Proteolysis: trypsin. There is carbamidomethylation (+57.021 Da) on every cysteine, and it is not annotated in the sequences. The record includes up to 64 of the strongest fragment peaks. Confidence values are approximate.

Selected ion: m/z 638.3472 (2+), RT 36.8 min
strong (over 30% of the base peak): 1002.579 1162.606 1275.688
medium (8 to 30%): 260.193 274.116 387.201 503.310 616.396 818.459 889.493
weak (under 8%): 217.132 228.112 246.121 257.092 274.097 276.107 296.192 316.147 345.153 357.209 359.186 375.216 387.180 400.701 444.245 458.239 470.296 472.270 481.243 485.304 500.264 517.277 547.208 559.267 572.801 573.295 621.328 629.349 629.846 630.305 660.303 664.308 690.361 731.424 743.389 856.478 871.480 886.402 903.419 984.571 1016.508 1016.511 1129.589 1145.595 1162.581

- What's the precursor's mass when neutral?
  1274.680 Da = 2 × (m/z − 1.00728).

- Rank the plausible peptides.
  LCLASDIKDLK
P(correct): 0.99

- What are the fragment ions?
  246.121 (a2), 260.193 (y2), 274.116 (b2), 316.147 (internal SDI), 357.209 (y3-H2O), 375.216 (y3), 387.201 (b3), 444.245 (internal SDIK), 458.239 (b4), 470.296 (internal IKDL), 485.304 (y4-H2O), 503.310 (y4), 572.801 (y10-H2O^2), 573.295 (y10-NH3^2), 616.396 (y5), 629.349 (prec-H2O^2), 629.846 (prec-NH3^2), 660.303 (b6), 731.424 (y6), 818.459 (y7), 871.480 (y8-H2O), 889.493 (y8), 984.571 (y9-H2O), 1002.579 (y9), 1016.508 (b9), 1129.589 (b10), 1145.595 (y10-NH3), 1162.606 (y10), 1275.688 (prec)